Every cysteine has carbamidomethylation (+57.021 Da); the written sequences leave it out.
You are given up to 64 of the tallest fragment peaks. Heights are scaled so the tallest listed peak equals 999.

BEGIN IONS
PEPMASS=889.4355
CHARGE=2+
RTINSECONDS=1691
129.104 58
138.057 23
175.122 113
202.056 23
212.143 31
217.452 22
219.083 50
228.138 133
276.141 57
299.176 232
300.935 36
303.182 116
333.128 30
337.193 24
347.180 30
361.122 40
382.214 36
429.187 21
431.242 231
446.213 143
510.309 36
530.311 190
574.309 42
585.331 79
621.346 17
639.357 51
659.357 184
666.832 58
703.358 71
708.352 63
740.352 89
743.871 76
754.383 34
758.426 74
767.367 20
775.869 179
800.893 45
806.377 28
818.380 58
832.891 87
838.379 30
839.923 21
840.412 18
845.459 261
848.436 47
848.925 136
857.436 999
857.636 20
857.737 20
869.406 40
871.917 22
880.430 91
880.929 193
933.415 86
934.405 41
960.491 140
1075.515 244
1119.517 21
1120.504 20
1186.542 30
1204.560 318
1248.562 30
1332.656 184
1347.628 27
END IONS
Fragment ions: {"y1 +R": 175.122, "y2 +Q": 303.182, "y3 +Q": 431.242, "y4 +V": 530.311, "y5 +E": 659.357, "y6 +V": 758.426, "y7 +S": 845.459, "y8 +D": 960.491, "y9 +D": 1075.515, "y10 +E": 1204.560, "y11 +K": 1332.656, "y11++": 666.832, "y12++ +M[+15.9949]": 740.352, "y13++ +A": 775.869, "y14++ +N": 832.891, "b2 +LN": 228.138, "b3 +A": 299.176, "b4 +M[+15.9949]": 446.213, "b5 +K": 574.309, "b6 +E": 703.358, "b7 +D": 818.380, "b8 +D": 933.415, "b10 +SV": 1119.517, "b11 +E": 1248.562, "b12 +V": 1347.628, "y10-H2O": 1186.542, "y12-CH4SO++": 708.352, "y13-CH4SO++": 743.871, "y14-CH4SO++": 800.893, "b4-CH4SO": 382.214, "b4-NH3": 429.187, "b5-CH4SO": 510.309, "b6-CH4SO": 639.357, "b7-CH4SO": 754.383, "precursor-CH4SO++": 857.436, "precursor-H2O++": 880.430, "precursor-NH3++": 880.929, "int. AM[+15.9949]": 219.083, "int. M[+15.9949]K": 276.141, "int. NAM[+15.9949]": 333.128, "int. AM[+15.9949]K": 347.180}
Putative peptide: LNAM[+15.9949]KEDDSVEVQQR - almost certain
Modifications: oxidation on M4
Calculated monoisotopic mass: 1776.8312 Da
Mass error: +14.2 ppm
Intensity explained: 86%
From protein: DUF1797 domain-containing protein (ykuJ, A0A1D2KYE3)
Protein positions: 11-25

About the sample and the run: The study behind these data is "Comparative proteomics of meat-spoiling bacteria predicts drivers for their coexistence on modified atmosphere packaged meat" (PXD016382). Sample conditions: material: bacterial cells; medium: meat simulation medium; time: exponential growth phase. Proteins were cut into peptides with trypsin. Recorded with HCD fragmentation (instrument: Q Exactive HF-X).